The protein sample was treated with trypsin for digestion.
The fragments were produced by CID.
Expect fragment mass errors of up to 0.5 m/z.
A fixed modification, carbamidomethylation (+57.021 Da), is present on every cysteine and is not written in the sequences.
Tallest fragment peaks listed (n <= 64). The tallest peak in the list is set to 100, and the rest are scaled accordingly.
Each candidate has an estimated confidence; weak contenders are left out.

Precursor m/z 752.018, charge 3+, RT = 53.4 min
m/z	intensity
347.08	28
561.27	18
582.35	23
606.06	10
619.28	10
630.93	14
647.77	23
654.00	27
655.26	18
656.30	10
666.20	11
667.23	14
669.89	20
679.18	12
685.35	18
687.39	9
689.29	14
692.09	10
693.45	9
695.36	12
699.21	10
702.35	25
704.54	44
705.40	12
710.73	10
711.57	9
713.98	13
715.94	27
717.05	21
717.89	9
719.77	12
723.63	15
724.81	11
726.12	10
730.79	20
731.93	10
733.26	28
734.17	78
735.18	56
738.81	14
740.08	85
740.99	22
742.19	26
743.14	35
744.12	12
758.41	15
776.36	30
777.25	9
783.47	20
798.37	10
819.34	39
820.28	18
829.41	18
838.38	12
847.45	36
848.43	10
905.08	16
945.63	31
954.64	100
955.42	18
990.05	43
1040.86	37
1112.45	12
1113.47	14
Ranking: {"ADRDESSPYAAMLASQDVATR": 0.99}
PTMs: none
Explained intensity: 40%
Order not fixed by the main ion series: A1-P8, Y9-M12
What each peak is:
347.08  y3
561.27  y5
647.77  b12^2+
689.29  y6
699.21  y13^2+
704.54  b13^2+
740.08  b14^2+
776.36  y7
777.25  y7 iso1
783.47  b15^2+
829.41  y8-H2O
847.45  y8
848.43  y8 iso1
905.08  b17^2+
945.63  b18-H2O^2+
954.64  b18^2+
990.05  b19^2+
1040.86  b20^2+